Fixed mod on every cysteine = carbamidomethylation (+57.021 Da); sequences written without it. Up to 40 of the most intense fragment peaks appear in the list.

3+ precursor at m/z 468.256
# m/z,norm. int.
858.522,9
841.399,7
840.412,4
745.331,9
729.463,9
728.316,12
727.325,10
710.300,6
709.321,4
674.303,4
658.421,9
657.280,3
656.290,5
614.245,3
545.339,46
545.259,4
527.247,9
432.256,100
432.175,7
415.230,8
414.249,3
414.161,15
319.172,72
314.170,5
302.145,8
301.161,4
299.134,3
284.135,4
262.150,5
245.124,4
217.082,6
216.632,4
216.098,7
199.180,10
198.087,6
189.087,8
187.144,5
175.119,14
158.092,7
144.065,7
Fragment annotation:
y4 432.256
y3 319.172
y5 545.339
b4-H2O 414.161
y1 175.119
b7-NH3 728.316
b7-H2O 727.325
y6 658.421
y7 729.463
b7 745.331
b5-H2O 527.247
a2 189.087
y3-NH3 302.145
y4-NH3 415.230
b4 432.175
int TN 216.098
y1-NH3 158.092
b8-NH3 841.399
int TN-H2O 198.087
b2 217.082
y2 262.150
int IEA 314.170
b6-H2O 656.290
b6 674.303
y2-NH3 245.124
b5 545.259
b8-H2O 840.412
y4^2 216.632
y3-H2O 301.161
b6-NH3 657.280
y4-H2O 414.249
Best hit: DTNTIEALILGSR - almost certain, 99%
Molecular formula: C59H103N17O22 | Monoisotopic mass: 1401.7464 Da | Intensity explained: 89% | Cleavages seen: 10 of 12 | From protein: Universal stress protein (Bd3193, Q6MIG5) | Position in protein: 104-116 | Observed mass: 1401.746 Da | Order taken from the database: D1-T2, N3-T4

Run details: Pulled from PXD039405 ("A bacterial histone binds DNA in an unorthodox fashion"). The sample: organism: Bdellovibrio bacteriovorus; material: cells; extract: whole cell extract; method: Q Exactive, HCD, 120 min gradient. The enzyme used for digestion was trypsin. Fragmentation used: HCD.